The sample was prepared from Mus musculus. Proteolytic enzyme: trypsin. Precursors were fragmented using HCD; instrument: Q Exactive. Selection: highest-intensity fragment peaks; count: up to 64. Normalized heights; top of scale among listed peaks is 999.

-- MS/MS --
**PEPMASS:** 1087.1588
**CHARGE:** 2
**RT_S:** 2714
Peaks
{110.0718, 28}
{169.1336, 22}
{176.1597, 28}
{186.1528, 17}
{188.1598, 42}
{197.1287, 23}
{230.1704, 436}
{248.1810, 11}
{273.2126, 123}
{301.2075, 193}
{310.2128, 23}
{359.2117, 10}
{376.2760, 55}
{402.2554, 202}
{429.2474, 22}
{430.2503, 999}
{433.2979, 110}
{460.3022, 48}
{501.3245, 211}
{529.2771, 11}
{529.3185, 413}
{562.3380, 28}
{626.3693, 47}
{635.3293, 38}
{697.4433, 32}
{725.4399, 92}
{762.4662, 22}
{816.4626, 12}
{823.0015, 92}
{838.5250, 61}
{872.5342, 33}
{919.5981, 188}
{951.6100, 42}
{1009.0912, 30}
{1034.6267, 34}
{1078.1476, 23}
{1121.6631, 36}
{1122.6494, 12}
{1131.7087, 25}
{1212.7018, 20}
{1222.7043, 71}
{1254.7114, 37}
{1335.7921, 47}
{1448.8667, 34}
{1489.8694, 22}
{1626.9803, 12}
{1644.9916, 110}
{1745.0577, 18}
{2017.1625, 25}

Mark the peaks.
376.2760 [y1], 433.2979 [y2], 562.3380 [y3], 919.5981 [y4], 1034.6267 [y5], 1121.6631 [y6], 1222.7043 [y7], 1335.7921 [y8], 1448.8667 [y9], 1644.9916 [y11], 823.0015 [y11^2], 872.5342 [y12^2], 301.2075 [b1], 430.2503 [b2], 529.3185 [b3], 626.3693 [b4], 725.4399 [b5], 838.5250 [b6], 951.6100 [b7], 1254.7114 [b10], 1626.9803 [y11-H2O], 273.2126 [a1], 402.2554 [a2], 501.3245 [a3], 697.4433 [a5], 1078.1476 [p-H2O^2], 169.1336 [internal-VP-CO], 197.1287 [internal-VP], 310.2128 [internal-PVL], 230.1704 [tag ion]

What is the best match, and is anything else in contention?
(+229.16)-AEVPVLLTSDK(+229.16)EGK(+229.16) - firm

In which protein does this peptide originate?
Microtubule-associated protein (Map4, A0A0G2JFH2), residues 413 to 426.

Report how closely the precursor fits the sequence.
theoretical_mz=1087.1560; error=+2.6 ppm.